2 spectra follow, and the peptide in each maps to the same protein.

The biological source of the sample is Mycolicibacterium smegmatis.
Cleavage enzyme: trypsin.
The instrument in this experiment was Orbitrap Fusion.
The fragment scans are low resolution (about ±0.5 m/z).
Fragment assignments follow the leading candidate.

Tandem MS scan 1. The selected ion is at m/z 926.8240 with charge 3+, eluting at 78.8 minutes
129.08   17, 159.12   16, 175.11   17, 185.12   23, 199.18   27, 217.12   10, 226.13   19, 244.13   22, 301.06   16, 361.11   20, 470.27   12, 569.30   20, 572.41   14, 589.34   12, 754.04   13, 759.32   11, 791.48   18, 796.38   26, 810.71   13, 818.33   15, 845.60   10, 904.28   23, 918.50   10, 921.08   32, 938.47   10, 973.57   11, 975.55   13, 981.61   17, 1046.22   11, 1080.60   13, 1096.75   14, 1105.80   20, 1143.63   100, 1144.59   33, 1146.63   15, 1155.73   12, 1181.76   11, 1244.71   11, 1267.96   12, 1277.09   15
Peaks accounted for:
175.11 y1 +R
361.11 y3 +SV
589.34 y5 +LD
975.55 y9
1143.63 y11 +PA
1244.71 y12 +T
981.61 y18(2+)
1105.80 y20(2+) +FT
1277.09 y23(2+) +DKV
470.27 b4
569.30 b5 +V
818.33 b14(2+)
938.47 b17(2+) +PAA
1096.75 y20-H2O(2+)
199.18 a2
791.48 y7 or y15(2+)
904.28 y8 or y17-H2O(2+)
921.08 parent-H2O(3+)
159.12 imm. W
1144.59 y11 M+1
Candidate peptides: {"LIDKVFTHWGISHTPAALSDLDSVR": "almost certain, 99%"}

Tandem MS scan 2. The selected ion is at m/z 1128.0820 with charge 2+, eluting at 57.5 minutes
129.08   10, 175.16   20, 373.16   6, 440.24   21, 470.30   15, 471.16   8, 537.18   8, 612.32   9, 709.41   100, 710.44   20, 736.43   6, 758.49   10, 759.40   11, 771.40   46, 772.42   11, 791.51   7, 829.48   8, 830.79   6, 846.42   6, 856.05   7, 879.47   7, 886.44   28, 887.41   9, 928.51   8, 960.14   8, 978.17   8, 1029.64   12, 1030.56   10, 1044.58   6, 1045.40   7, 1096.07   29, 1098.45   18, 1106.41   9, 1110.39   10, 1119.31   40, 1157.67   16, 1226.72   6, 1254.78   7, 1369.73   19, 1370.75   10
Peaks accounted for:
175.16 y1 +R
537.18 y5
771.40 y7 +AY
886.44 y8 +D
1098.45 y10 +PD
440.24 b4
709.41 b7 +PGD
846.42 b8 +H
1044.58 b10 +VV
1157.67 b11 +I
1254.78 b12 +P
1369.73 b13 +D
829.48 b8-NH3
928.51 b9-NH3
879.47 b17-H2O(2+)
1226.72 a12
1119.31 parent-H2O(2+)
710.44 b7 M+1
772.42 y7 M+1
887.41 y8 M+1
1370.75 b13 M+1
Candidate peptides: {"AVLRPGDHVVIPDDAYGGTFR": "almost certain, 99%"}

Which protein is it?
Cystathionine gamma-synthase (metB, I7GDT7).

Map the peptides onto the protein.
AVLRPGDHVVIPDDAYGGTFR (92-112), LIDKVFTHWGISHTPAALSDLDSVR (113-137).

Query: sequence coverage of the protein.
12%, that is 46 of 384 residues.